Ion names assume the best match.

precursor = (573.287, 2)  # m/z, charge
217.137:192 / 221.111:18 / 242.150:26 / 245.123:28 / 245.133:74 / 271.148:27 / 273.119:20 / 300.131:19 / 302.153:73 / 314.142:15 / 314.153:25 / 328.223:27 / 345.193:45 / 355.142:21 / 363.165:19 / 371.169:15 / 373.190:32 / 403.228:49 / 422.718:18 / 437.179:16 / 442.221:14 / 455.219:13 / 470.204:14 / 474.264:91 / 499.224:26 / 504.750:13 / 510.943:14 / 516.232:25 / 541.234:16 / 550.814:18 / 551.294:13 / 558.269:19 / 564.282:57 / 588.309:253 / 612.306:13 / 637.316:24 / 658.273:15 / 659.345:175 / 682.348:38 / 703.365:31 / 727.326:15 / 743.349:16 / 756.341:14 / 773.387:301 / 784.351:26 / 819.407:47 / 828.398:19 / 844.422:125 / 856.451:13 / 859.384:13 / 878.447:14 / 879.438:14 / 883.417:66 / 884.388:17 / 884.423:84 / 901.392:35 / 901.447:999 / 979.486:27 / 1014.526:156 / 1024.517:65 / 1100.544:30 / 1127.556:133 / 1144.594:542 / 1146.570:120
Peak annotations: 403.228 = y3 +IDR, 474.264 = y4 +A, 588.309 = y5 +N, 659.345 = y6 +A, 773.387 = y7 +N, 844.422 = y8 +A, 422.718 = y8 2+, 901.447 = y9 +G, 1014.526 = y10 +I, 245.133 = b2 +MI, 302.153 = b3 +G, 373.190 = b4 +A, 558.269 = b6 +NA, 743.349 = b8 +NA, 273.119 = y2-NH3, 884.423 = y9-NH3, 442.221 = y9-H2O 2+, 470.204 = b5-NH3, 217.137 = a2, 345.193 = a4, 564.282 = p-H2O 2+, 242.150 = int IGA, 300.131 = int NAN, 371.169 = int ANAN
Putative IDs: {"MIGANANAIDR": 0.99}
Modified residues: none
Elemental formula: C46H80N16O16S
Calculated mass: 1144.5659 Da
Backbone bonds with an ion: 8 of 10
Protein match: Carbamoyl phosphate synthase large chain (carB, B2URJ1)
Protein positions: 115-125
Taxon: Akkermansia muciniphila
Order not fixed by the main ion series: I9-R11

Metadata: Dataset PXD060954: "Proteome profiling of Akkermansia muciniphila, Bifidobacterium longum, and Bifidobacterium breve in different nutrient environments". Sample origin: Akkermansia muciniphila ATCC BAA-835. Cell pellets lysed in 8 M urea, reduced, FASP alkylation and trypsin digestion, C18 ZipTip desalting; nanoElute C18 (25 cm Aurora) separation on a timsTOF Pro in positive DDA-PASEF mode; spectral counting (NSAF) quantification. The sample: strain: ATCC BAA-835; treatment: monoculture; medium: BHI base medium; material: cell pellet; time: 24 h. Digestion protease: trypsin. Source instrument: timsTOF Pro.